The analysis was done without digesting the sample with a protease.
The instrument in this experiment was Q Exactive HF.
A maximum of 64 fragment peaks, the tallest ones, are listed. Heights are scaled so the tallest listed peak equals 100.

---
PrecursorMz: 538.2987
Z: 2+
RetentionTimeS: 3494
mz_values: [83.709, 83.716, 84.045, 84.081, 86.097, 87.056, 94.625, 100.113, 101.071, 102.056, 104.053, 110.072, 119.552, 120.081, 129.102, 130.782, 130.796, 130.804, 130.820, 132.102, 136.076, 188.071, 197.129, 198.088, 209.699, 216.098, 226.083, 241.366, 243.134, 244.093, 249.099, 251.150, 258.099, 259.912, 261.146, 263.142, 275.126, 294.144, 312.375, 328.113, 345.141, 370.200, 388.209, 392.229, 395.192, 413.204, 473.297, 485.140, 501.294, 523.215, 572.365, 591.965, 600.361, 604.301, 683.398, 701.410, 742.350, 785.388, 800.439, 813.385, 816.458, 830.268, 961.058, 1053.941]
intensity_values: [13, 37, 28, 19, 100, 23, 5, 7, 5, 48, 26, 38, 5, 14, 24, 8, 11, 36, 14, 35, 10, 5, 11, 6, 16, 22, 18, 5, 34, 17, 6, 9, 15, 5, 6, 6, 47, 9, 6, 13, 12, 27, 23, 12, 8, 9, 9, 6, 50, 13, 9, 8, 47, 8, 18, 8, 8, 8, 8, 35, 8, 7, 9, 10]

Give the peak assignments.
132.102 y1; 261.146 y2; 275.126 b2; 388.209 b3; 501.294 b4; 251.150 b4(2+); 600.361 b5; 701.410 b6; 243.134 y2-H2O; 370.200 b3-H2O; 683.398 b6-H2O; 473.297 a4; 572.365 a5; 345.141 int TNE; 84.045 E-H2O immonium; 86.097 L/I immonium; 87.056 N immonium; 102.056 E immonium; 110.072 H immonium

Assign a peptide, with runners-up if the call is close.
HHLLVTNEL, 99%

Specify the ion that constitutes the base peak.
m/z 86.097 = L/I immonium; the immonium ion of leucine or isoleucine.

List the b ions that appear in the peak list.
b2, b3, b4, b5 and b6.